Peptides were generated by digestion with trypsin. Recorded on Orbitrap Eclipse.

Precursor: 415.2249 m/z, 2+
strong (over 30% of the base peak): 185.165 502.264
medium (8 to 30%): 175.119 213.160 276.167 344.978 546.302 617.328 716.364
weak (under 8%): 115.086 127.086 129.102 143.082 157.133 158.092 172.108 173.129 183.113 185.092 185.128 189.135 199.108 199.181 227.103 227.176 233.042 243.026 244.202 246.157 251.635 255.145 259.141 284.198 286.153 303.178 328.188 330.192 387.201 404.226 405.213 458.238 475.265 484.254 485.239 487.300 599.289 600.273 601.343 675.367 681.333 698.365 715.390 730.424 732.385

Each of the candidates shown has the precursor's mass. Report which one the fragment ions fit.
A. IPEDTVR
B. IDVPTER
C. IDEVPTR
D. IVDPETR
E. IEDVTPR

D - IVDPETR. b and y ions matched to peaks: 2 for A, 6 for B, 3 for C, 8 for D and 2 for E.

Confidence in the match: 0.99
Peaks accounted for: 175.119 (y1), 276.167 (y2), 405.213 (y3), 502.264 (y4), 251.635 (y4++), 716.364 (y6), 213.160 (b2), 328.188 (b3), 158.092 (y1-NH3), 259.141 (y2-NH3), 387.201 (y3-H2O), 484.254 (y4-H2O), 485.239 (y4-NH3), 185.165 (a2), 199.108 (internal PE-CO), 227.103 (internal PE)